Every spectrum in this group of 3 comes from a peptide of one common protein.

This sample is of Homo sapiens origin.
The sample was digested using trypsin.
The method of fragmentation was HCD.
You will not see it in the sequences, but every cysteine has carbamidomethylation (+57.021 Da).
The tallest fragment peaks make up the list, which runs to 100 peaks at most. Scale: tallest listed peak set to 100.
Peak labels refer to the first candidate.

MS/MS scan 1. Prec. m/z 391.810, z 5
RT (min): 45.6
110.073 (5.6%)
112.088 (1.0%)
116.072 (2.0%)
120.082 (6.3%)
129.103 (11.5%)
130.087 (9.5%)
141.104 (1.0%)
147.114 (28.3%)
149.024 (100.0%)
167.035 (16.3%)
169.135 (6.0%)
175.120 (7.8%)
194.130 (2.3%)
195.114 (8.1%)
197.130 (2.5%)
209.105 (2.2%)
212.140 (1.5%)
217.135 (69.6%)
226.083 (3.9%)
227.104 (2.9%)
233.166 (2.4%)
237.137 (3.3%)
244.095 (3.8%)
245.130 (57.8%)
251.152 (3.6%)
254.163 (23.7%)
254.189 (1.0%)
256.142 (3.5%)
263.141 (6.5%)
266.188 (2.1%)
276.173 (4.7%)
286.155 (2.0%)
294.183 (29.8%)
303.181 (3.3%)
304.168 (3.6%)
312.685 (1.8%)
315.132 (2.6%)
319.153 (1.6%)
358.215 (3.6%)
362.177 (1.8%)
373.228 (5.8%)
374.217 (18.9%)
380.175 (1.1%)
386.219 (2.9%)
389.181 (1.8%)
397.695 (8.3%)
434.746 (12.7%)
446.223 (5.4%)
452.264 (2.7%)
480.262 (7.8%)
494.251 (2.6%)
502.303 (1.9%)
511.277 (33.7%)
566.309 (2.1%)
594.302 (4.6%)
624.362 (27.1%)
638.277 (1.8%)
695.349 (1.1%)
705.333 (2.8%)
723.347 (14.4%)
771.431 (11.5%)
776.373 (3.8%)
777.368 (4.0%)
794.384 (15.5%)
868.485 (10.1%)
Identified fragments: 511.277 y4, 294.183 internal PPV, 624.362 y5, 254.163 b2, 374.217 y3, 794.384 b7, 723.347 b6, 434.746 y7++, 771.431 y6, 868.485 y7, 397.695 b7++, 480.262 b4, 175.120 y1, 120.082 immonium F, 110.073 immonium H, 446.223 b8++, 594.302 b5, 776.373 b7-H2O, 358.215 internal PFL, 304.168 y5-NH3++, 256.142 y4++, 303.181 y2, 237.137 b2-NH3, 386.219 y6++, 705.333 b6-H2O, 452.264 a4, 315.132 internal NEA, 494.251 y4-NH3, 566.309 a5, 286.155 y2-NH3, 389.181 b7-NH3++, 312.685 y5++, 362.177 b6++, 695.349 a6, 112.088 immonium R-NH3
Best match: RPPENEAPPVPFLHAQR
Estimated confidence: strong, 90%

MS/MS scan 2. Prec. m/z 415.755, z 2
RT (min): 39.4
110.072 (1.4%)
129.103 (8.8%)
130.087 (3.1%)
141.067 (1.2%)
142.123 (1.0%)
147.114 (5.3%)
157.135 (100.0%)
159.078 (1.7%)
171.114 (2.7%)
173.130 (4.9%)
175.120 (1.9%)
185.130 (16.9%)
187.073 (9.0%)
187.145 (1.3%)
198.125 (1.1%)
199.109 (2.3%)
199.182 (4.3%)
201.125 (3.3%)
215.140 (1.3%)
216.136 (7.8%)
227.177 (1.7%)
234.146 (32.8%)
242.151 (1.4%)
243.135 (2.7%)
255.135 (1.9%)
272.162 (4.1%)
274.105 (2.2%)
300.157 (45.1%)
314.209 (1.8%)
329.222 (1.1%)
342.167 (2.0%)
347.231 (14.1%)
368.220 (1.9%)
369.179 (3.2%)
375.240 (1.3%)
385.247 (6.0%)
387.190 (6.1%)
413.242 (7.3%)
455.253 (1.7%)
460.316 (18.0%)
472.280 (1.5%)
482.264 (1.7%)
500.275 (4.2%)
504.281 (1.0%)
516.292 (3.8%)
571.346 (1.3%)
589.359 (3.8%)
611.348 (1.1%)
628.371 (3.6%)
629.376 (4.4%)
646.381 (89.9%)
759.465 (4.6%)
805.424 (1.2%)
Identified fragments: 157.135 a2, 646.381 y6, 300.157 internal LGQ(+0.98), 234.146 y2, 460.316 y4, 185.130 b2, 347.231 y3, 187.073 internal GQ(+0.98), 129.103 y1-H2O, 216.136 y2-H2O, 413.242 internal LGQ(+0.98)L, 147.114 y1, 173.130 internal IS-CO, 759.465 y7, 199.182 internal LI-CO, 589.359 y5, 628.371 y6-H2O, 201.125 internal IS, 130.087 y1-NH3, 171.114 internal LG, 243.135 internal Q(+0.98)L, 314.209 internal LIS, 227.177 internal LI, 159.078 internal GQ(+0.98)-CO, 242.151 b3, 571.346 y5-H2O, 215.140 internal Q(+0.98)L-CO, 329.222 y3-H2O
Best match: ALGQ(+0.98)LISK
Estimated confidence: very strong, 99%

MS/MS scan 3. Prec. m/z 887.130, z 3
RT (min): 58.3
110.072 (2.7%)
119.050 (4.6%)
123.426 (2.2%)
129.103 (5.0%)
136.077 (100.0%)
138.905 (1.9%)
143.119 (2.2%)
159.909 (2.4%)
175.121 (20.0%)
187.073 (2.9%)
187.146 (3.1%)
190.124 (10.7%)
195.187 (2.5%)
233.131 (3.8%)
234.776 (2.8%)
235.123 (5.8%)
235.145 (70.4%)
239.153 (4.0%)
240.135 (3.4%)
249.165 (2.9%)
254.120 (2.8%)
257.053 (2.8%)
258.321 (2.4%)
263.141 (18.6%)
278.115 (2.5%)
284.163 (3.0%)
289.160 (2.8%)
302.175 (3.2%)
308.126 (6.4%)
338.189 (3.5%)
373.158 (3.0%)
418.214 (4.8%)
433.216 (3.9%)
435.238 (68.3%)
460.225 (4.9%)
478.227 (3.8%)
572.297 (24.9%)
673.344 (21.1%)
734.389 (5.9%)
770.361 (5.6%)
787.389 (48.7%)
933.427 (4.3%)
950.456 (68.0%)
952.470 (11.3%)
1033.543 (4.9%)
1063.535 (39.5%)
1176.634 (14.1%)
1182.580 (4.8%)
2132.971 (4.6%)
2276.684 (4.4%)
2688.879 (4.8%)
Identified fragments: 136.077 immonium Y, 235.145 a2, 435.238 y3, 950.456 y7, 787.389 y6, 1063.535 y8, 572.297 y4, 673.344 y5, 175.121 y1, 263.141 b2, 1176.634 y9, 308.126 internal SGY, 235.123 internal HP, 770.361 y6-NH3, 1182.580 b11, 418.214 y3-NH3, 933.427 y7-NH3, 338.189 y2, 302.175 internal LST, 284.163 internal LST-H2O, 187.073 internal GE, 110.072 immonium H, 278.115 internal YN
Best match: YVSGYGLQKGELSTLLYNTHPYR
Estimated confidence: very strong, 99%

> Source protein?
GPI-anchor transamidase component PIGT (PIGT, Q969N2).

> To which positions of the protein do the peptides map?
ALGQLISK (72-79), RPPENEAPPVPFLHAQR (340-356), YVSGYGLQKGELSTLLYNTHPYR (357-379).

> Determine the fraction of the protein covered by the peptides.
8%, that is 48 of 578 residues.